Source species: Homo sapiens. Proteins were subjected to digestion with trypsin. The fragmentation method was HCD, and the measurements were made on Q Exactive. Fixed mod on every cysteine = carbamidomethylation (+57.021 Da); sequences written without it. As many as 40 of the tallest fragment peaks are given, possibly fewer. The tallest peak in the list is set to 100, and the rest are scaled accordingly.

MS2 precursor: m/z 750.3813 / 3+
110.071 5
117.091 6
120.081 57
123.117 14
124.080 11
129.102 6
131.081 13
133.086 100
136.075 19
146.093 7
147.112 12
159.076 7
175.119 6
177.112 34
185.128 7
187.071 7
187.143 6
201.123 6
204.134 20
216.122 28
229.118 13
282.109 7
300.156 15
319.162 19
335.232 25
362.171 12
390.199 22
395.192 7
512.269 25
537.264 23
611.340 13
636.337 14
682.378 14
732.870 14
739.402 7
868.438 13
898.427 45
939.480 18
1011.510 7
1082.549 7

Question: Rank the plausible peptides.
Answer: DPSLVVAGEALDALFDVFADGK
Probability correct: 99%

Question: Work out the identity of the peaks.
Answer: Imm-F (120.081), y_1-18 (129.102), y_1 (147.112), internal GE-28 (159.076), internal AL (185.128), internal GE (187.071), internal SL (201.123), y_2 (204.134), internal LD (229.118), b_3-18 (282.109), internal ALD (300.156), y_3 (319.162), internal FDV (362.171), y_4 (390.199), b_4-18 (395.192), b_5 (512.269), y_5 (537.264), b_6 (611.340), y_6 (636.337), b_7 (682.378), b_8 (739.402), b_9 (868.438), y_8 (898.427), b_10 (939.480), y_9 (1011.510), y_10 (1082.549)

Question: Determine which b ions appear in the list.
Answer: b5, b6, b7, b8, b9 and b10.

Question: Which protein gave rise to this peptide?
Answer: HEAT repeat-containing protein 3 (HEATR3, Q7Z4Q2), residues 594 to 615.

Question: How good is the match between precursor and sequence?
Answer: By calculation the m/z is 750.3827, which means an error of -1.9 ppm.

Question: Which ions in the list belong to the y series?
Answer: y1, y2, y3, y4, y5, y6, y8, y9 and y10.